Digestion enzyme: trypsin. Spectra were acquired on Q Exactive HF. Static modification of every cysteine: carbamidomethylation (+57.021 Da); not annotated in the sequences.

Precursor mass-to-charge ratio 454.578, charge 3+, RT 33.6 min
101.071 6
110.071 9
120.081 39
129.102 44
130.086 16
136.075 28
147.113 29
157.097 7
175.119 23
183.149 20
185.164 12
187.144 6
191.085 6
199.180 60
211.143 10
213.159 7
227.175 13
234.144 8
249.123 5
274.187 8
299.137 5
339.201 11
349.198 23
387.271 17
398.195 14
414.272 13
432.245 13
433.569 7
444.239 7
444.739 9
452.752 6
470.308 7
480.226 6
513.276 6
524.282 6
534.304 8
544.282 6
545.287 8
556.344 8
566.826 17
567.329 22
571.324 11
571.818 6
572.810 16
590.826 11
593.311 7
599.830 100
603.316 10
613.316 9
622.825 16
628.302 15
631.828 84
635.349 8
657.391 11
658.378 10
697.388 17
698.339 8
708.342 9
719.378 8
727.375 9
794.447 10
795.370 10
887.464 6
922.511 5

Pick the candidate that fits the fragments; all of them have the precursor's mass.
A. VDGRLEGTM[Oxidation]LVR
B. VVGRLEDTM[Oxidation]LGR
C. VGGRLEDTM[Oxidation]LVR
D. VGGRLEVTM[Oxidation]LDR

C, VGGRLEDTM[Oxidation]LVR. b and y ions matched in the spectrum: 7 for A, 4 for B, 9 for C and 4 for D.

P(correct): 0.99
Fragment annotation: 129.102 is a2, 157.097 is b2, 175.119 is y1, 274.187 is y2, 387.271 is y3, 470.308 is y4-CH4SO, 534.304 is y4, 599.830 is y11-CH4SO++, 603.316 is y10++, 622.825 is y11-H2O++, 631.828 is y11++, 635.349 is y5, 727.375 is b7
Further peaks fit a co-eluting peptide: IIPIQHTAAPAVK (3+), giving 147.113 is y1, 227.175 is b2, 414.272 is y4, 556.344 is y6, 657.391 is y7, 794.447 is y8, 922.511 is y9